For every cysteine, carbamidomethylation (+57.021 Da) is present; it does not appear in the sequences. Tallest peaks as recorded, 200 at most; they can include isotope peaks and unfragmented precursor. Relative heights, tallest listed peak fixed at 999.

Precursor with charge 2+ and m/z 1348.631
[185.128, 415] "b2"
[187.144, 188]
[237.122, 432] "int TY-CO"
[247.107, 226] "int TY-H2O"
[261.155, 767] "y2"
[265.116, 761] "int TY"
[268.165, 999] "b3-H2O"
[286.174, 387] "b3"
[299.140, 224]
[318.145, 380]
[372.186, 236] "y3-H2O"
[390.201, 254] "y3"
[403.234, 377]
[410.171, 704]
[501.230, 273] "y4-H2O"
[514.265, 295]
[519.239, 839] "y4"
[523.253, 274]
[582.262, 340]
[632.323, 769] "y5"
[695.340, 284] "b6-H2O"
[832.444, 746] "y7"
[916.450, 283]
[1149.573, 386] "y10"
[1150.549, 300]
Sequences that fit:
#1 IATYYTIQDEAYDTTDSLLEENK, probability 90%
Share of listed intensity explained: 70%; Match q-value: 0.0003; Protein: Filaggrin (FLG, P20930); Protein positions: 233-255; Taxon: Homo sapiens; Measured neutral mass: 2695.247 Da; Peptide ends: one end was not made by the enzyme; Residues whose order the peaks leave open: I1-A2, Y4-D13, T14-D16, S17-L18, N22-K23

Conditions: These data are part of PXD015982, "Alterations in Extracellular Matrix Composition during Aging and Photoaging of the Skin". The sample was obtained from Homo sapiens. Sample details: material: skin, hip. Proteins were digested with trypsin. Mass spectrometer: LTQ Orbitrap Velos.